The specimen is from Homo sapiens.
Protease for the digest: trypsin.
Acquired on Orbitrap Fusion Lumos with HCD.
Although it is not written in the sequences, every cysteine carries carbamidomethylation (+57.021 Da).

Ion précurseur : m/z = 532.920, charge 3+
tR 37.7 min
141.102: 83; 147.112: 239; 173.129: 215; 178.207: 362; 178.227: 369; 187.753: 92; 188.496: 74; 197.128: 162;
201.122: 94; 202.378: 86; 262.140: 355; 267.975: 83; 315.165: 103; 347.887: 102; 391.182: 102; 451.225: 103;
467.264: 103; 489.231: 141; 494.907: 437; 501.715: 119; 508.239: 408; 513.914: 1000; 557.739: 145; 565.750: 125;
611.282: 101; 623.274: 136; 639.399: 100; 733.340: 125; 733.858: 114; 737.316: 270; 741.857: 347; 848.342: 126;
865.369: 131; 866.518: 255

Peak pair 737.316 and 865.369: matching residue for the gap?
The separation is 128.053, consistent with glutamine (Q) at residue mass 128.059.

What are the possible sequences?
[Gln->pyro-Glu]-QLK[GG]QHQNTMEDK
Confidence: high
Alternatives: -

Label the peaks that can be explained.
- y1, 147.112
- y2, 262.140
- y3, 391.182
- y5, 623.274
- y6, 737.316
- y7, 865.369
- y8 2+, 501.715
- y9 2+, 565.750
- b3, 467.264
- y7-NH3, 848.342
- a2, 197.128